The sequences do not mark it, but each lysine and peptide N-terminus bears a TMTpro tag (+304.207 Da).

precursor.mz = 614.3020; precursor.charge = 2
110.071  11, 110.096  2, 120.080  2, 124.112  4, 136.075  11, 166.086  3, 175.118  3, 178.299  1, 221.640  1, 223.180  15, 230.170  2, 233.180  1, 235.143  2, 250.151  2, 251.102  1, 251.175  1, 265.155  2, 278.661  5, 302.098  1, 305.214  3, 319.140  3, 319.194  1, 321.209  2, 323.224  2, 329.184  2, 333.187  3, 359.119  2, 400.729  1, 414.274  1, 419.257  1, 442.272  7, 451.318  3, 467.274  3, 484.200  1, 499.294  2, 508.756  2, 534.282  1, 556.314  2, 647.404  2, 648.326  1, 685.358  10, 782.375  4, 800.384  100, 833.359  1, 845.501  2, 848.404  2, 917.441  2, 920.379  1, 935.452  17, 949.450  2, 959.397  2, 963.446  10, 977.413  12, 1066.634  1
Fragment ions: 166.086 y1, 265.155 y2, 442.272 b1, 499.294 b2, 556.314 b3, 685.358 b4, 800.384 b5, 963.446 b6, 782.375 b5-H2O, 414.274 a1, 935.452 a6, 302.098 internal-GED, 359.119 internal-GGED, 110.071 imm H, 120.080 imm F, 136.075 imm Y, 305.214 intact tag
Candidate: HGGEDYVF - 0.99
Mods: only the fixed ones
Calculated monoisotopic mass: 1226.5892 Da
Precursor mass error: +0.2 ppm
Explained intensity: 67%
Bond coverage: 7 of 7
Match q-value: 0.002
Protein's organism: Mus musculus
Precursor neutral mass: 1226.589 Da

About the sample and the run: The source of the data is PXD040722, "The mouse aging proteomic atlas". The sample originates from Mus musculus. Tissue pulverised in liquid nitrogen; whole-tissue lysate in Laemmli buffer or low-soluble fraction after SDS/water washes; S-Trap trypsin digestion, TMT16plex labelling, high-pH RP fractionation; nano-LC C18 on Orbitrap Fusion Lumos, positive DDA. Sample conditions: strain: C57BL/6J; genotype: wild type; mixed in run: ages 6, 15, 24 and 30 months. enzyme=trypsin. Measurements were performed with Orbitrap Fusion Lumos as the instrument.